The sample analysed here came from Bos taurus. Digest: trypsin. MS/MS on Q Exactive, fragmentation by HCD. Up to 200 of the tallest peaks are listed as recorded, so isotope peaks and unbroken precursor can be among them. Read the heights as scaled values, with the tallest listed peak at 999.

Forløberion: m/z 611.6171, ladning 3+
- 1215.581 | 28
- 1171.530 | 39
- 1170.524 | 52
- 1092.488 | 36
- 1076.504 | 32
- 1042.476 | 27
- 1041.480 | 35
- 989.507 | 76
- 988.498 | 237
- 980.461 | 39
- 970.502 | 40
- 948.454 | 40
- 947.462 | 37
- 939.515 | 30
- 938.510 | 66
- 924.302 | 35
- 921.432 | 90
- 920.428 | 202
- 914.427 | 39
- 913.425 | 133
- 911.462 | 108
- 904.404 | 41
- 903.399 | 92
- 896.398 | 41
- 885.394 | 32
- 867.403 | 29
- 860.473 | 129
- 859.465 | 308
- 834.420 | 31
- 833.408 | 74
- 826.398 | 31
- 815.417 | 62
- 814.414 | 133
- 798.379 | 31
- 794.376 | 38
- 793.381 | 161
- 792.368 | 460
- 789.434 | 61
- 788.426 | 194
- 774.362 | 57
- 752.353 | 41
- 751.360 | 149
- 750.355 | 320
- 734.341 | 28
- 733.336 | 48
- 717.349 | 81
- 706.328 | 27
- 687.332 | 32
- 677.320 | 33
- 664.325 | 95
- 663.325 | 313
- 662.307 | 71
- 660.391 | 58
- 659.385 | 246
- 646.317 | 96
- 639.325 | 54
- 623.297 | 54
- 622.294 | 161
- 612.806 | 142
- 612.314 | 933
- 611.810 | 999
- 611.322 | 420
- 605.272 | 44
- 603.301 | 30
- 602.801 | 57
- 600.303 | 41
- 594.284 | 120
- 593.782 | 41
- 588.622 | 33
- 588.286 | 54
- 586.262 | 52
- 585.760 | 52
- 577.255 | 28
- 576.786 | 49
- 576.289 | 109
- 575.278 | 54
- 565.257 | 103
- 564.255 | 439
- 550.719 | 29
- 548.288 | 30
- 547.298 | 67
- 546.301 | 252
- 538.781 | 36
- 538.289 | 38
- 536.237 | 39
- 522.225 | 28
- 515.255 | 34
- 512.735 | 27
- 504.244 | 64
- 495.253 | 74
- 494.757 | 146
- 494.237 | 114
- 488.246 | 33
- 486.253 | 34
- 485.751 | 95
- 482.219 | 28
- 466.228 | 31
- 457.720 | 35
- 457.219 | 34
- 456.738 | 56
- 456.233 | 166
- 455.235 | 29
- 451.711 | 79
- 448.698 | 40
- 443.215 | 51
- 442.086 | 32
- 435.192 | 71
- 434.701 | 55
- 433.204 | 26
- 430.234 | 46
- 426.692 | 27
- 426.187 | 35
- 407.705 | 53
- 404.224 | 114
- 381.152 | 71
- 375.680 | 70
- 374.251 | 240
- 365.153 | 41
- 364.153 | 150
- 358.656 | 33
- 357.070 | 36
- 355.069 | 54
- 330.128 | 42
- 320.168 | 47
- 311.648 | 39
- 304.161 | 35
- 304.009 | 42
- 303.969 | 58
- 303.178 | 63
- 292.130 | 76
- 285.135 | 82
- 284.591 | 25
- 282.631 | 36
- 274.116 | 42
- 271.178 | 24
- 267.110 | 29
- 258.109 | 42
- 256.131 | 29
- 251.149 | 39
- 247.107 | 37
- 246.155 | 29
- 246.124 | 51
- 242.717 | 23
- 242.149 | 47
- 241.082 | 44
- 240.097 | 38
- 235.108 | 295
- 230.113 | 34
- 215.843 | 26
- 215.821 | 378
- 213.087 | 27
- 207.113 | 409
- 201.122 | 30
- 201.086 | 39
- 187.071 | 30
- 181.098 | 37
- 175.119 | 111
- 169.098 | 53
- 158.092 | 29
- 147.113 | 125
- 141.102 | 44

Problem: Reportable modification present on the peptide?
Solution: Yes, report carbamidomethylation on C11.

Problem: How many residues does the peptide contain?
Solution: Peptide length = 14 residues.

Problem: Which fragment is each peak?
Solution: y6+ = 792.368, y4+ = 564.255, b6+ = 750.355, y5+ = 663.325, y7+ = 920.428, b5+ = 622.294, b6+ 13C = 751.360, b7+ = 913.425, b4+ = 494.237, y3+ = 404.224, y1+ = 175.119, y4+ 13C = 565.257, y5+ 13C = 664.325, y7-NH3+ = 903.399, y7+ 13C = 921.432, y7-H2O++ = 451.711, b3+ = 381.152, b6++ = 375.680, y2+ = 303.178, y6-H2O+ = 774.362, b5+ 13C = 623.297, b9++ 13C = 586.262, b9++ = 585.760, b9+ = 1170.524, b6-NH3+ = 733.336, b5-NH3+ = 605.272, y4-NH3++ = 274.116, b7-NH3+ = 896.398, y7-NH3+ 13C = 904.404, b7-NH3++ = 448.698, b7+ 13C = 914.427, b9+ 13C = 1171.530, b5++ = 311.648, y4++ = 282.631, b7++ 13C = 457.720, b8+ = 1041.480, b7++ = 457.219, y1-NH3+ = 158.092, b6-NH3+ 13C = 734.341, b9-NH3++ = 577.255, b8+ 13C = 1042.476, b8-NH3++ = 512.735

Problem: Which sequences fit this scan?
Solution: NEHLQQYQEVC(+57.02)TQR, 99%

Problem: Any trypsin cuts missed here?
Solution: Zero missed sites.

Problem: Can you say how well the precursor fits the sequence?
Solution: Error +1.3 ppm vs. calculated m/z 611.6163.